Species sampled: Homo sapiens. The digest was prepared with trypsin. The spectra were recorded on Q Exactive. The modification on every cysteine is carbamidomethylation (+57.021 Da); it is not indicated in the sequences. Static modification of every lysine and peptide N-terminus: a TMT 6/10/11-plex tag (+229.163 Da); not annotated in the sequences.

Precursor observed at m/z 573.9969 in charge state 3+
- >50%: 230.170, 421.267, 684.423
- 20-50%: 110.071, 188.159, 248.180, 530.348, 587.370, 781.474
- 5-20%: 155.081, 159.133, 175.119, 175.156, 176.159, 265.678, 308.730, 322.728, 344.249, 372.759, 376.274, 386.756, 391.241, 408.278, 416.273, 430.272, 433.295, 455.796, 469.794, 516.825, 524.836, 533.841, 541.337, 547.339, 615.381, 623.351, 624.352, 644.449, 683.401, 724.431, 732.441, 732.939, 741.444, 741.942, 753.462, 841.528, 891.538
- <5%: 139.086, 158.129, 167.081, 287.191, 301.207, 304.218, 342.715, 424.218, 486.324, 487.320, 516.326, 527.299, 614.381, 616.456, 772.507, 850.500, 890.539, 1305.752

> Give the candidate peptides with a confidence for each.
GKQS[Phospho]PPGPGK
How sure: secure, 99%

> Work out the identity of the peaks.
{"int. PG": 155.081, "intact tag": 230.170, "y3^2": 265.678, "b1": 287.191, "b2^2": 322.728, "y5^2": 342.715, "y1": 376.274, "b3^2": 386.756, "y6^2": 391.241, "y2-NH3": 416.273, "b4-H3PO4^2": 421.267, "y2": 433.295, "b5-H3PO4^2": 469.794, "int. KQ": 486.324, "y3": 530.348, "precursor-H3PO4^3": 541.337, "y4": 587.370, "a2": 616.456, "b2": 644.449, "y5": 684.423, "b3": 772.507, "y6": 781.474, "b4-H3PO4": 841.528, "y7-H3PO4": 850.500}

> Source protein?
Zinc finger protein 217 (ZNF217, O75362), residues 792 to 801.

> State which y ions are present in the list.
y1, y2, y3, y4, y5 and y6.